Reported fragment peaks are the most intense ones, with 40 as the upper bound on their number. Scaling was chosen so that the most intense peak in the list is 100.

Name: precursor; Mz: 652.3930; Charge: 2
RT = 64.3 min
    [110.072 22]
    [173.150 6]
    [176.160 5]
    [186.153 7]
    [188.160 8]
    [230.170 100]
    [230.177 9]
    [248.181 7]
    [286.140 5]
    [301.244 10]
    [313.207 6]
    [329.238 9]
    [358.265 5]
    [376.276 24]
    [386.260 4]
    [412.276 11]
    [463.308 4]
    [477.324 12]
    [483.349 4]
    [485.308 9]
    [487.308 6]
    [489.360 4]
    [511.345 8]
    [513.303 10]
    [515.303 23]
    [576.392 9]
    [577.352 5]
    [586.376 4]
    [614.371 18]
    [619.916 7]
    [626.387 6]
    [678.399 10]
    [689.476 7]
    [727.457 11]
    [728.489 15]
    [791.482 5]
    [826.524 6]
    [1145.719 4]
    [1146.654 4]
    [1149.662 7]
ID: [+229.1629]-PWLTNSK[+229.1629]
ID confidence: 99%
Bond coverage: 5 of 6
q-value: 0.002
Source protein: Isoform 2 of Dystonin (DST, Q03001-8)
Location: 5018-5024
Measured neutral mass: 1302.771 Da
Residues the ladder does not order: P1-W2
Annotated peaks: 376.276 y1 +K[+229.1629] | 463.308 y2 +S | 577.352 y3 +N | 678.399 y4 +T | 791.482 y5 +L | 513.303 b2 +[+229.1629]-PW | 626.387 b3 +L | 358.265 y1-H2O | 485.308 a2 | 230.170 tag ion

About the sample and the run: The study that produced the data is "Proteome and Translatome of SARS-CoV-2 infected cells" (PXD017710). Species: Homo sapiens. Enzyme used for proteolysis: trypsin. The instrument was Q Exactive HF, and the fragmentation method was HCD.